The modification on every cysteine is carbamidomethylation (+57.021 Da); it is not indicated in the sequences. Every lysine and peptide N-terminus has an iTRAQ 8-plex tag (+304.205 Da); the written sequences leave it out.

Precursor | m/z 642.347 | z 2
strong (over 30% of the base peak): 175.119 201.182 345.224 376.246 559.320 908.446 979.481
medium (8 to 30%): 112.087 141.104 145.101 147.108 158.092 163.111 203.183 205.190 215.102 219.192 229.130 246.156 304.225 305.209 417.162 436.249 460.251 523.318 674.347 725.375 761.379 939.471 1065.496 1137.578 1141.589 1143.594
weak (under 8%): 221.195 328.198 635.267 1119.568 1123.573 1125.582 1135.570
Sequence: AFSDVDVAR
Conf.: 99%
Mods: only the fixed ones
Elemental formula: C49[13C]7H90N15[15N]O18
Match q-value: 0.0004
Observed mass: 1282.679 Da
Residues whose order the peaks leave open: none
Annotation: 112.087 is immonium R-NH3 | 158.092 is y1-NH3 | 175.119 is y1 | 215.102 is DV internal | 229.130 is y2-NH3 | 246.156 is y2 | 328.198 is y3-NH3 | 345.224 is y3 | 376.246 is b1 | 417.162 is SDVD internal | 460.251 is y4 | 523.318 is b2 | 559.320 is y5 | 674.347 is y6 | 725.375 is b4 | 761.379 is y7 | 908.446 is y8 | 939.471 is b6

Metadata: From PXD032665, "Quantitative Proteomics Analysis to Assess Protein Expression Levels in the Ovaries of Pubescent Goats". Sample species: Capra hircus. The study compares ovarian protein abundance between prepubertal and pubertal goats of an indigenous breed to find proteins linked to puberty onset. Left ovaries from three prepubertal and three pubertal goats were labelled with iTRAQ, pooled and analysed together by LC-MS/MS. Ovarian proteins extracted, trypsin digested, iTRAQ labelled and pooled; Easy-nLC 1200 C18 nano-LC (60 min gradient) coupled to Orbitrap Exploris 480, nano-ESI positive, data-dependent acquisition with HCD. The sample: strain: Anhui white goat; material: ovary; itraq mix: prepubertal and pubertal ovaries. enzyme=trypsin.